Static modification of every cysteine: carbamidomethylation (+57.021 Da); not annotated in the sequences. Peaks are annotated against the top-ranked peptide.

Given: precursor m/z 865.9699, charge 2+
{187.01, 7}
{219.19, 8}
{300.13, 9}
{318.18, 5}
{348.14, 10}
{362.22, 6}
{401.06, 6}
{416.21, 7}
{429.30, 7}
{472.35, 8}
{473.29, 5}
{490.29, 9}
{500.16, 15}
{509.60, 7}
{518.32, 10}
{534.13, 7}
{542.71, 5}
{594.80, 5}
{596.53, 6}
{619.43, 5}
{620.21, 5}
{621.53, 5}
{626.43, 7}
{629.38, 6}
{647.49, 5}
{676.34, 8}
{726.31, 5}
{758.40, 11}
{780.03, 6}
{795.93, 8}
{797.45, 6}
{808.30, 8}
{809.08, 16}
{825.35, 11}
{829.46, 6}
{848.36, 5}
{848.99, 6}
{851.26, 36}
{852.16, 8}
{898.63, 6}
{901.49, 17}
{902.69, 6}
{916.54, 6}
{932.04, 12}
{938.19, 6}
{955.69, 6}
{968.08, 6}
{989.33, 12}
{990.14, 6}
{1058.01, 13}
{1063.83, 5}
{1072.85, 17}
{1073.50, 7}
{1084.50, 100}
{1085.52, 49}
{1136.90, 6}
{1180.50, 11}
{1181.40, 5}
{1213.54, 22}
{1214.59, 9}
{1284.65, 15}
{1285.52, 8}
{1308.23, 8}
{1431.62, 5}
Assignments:
y4	416.21
y8	758.40
y9	829.46
y10	916.54
y12	1084.50
y12^2	542.71
y13	1213.54
y14	1284.65
y15	1431.62
b2	187.01
b3	300.13
b5	518.32
b4-H2O	429.30
b5-H2O	500.16
b6-H2O	629.38
b7-H2O	726.31
b8-H2O	797.45
a5	490.29
a6	619.43
y12 iso1	1085.52
y13 iso1	1214.59
y14 iso1	1285.52
Likeliest peptide: EGIFAEPASAASLAGVIK 0.99
Molecular formula: C78H127N19O25; Share of listed intensity explained: 47%; Bonds covered: 9 of 17; Protein: Threonine synthase (thrC, D6GPY9); Position in protein: 281-298; Organism: Filifactor alocis

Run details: Species sampled: Filifactor alocis. Sample conditions: material: cells; medium: fastidious anaerobe agar; time: 3 days; extract: tryptic digest (PreOmics iST). Protease used: trypsin. Acquired on Orbitrap Fusion with HCD. Low-resolution MS/MS; allow 0.5 m/z on fragment masses.